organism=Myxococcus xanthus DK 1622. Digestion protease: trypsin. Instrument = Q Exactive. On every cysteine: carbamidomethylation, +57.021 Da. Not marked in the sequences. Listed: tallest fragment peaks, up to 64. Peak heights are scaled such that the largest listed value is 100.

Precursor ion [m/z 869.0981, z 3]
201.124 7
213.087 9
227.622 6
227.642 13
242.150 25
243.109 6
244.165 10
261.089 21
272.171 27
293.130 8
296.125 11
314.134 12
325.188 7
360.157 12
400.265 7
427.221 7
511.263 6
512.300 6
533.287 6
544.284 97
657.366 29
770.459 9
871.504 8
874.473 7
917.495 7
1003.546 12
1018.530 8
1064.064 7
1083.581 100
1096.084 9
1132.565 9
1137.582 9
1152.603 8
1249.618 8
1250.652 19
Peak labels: y5 = 544.28 | y6 +L = 657.37 | y7 +L = 770.46 | y8 +T = 871.50 | y10 +PD = 1083.58 | b2 +ME = 261.09 | b3 +V = 360.16 | b10 = 1132.57 | y10-H2O²⁺ = 533.29 | int(PD) = 213.09 | int(PDT-H2O) = 296.13 | int(PDT) = 314.13 | int(PDTL) = 427.22
Possible peptides:
- MEVLGLDNFIMGAMPDTLLPGNTR (90%)
Modifications: none
Elemental formula: C113H185N29O35S3
Precursor mass error: -1.0 ppm
Protein match: TIGR04551 family protein (MXAN_5931, Q1CZV5)
Position in protein: 234-257
Taxon: Myxococcus xanthus
Measured neutral mass: 2604.272 Da
Stretches of unproven order: M1-E2, L4-I10, M11-M14, P15-D16, P20-R24